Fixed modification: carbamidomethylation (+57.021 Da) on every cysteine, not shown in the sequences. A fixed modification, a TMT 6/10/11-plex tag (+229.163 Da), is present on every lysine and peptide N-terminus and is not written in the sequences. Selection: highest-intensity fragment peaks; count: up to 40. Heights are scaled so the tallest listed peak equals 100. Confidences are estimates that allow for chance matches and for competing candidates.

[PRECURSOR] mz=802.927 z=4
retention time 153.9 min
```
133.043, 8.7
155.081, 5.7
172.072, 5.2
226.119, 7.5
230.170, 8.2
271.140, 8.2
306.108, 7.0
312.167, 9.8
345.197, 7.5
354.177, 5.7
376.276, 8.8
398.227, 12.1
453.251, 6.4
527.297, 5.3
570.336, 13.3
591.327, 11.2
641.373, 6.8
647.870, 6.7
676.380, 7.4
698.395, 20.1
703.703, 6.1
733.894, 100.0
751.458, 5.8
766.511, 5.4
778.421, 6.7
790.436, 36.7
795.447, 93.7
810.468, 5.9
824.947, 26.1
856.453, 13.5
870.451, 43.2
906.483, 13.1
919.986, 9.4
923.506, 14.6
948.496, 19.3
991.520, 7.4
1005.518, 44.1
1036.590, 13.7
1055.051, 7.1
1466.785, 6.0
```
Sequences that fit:
1) DVNLRPEQLGDICVGNVLQPGAGAIM[+15.9949]AR, probability 0.90
Elemental formula: C133[13C]4H231N40[15N]O43S2 | Share of listed intensity explained: 80% | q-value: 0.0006 | From protein: 3-ketoacyl-CoA thiolase, peroxisomal (ACAA1, P09110) | Location: 75-102 | Organism: Homo sapiens | Stretches of unproven order: V2-E7, L18-R28
Peak annotations: b1 at 345.197; b7++ at 527.297; b8++ at 591.327; b9++ at 647.870; b10++ at 676.380; b11 at 1466.785; b11++ at 733.894; b12++ at 790.436; b13++ at 870.451; b14++ at 919.986; b15++ at 948.496; b16++ at 1005.518; b17++ at 1055.051; y6-CH4SO at 570.336; y7-CH4SO at 641.373; y8-CH4SO at 698.395; y9-CH4SO at 795.447; y10-CH4SO at 923.506; y11-CH4SO at 1036.590; b5-NH3 at 810.468; int(PG) at 155.081; int(GN) at 172.072; int(QP) at 226.119; int(VGN) at 271.140; int(QPGA) at 354.177; imm(C(cam)) at 133.043; whole tag at 230.170

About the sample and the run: The sample analysed here came from Homo sapiens. Sample details: material: lung tissue; clinical group: never-smoker lung adenocarcinoma without EGFR or ALK alteration; extract: tryptic peptides, high-pH reversed-phase fraction, global proteome; fraction: 22. The sample was digested using trypsin. Tandem mass spectra were obtained on Q Exactive by means of HCD fragmentation.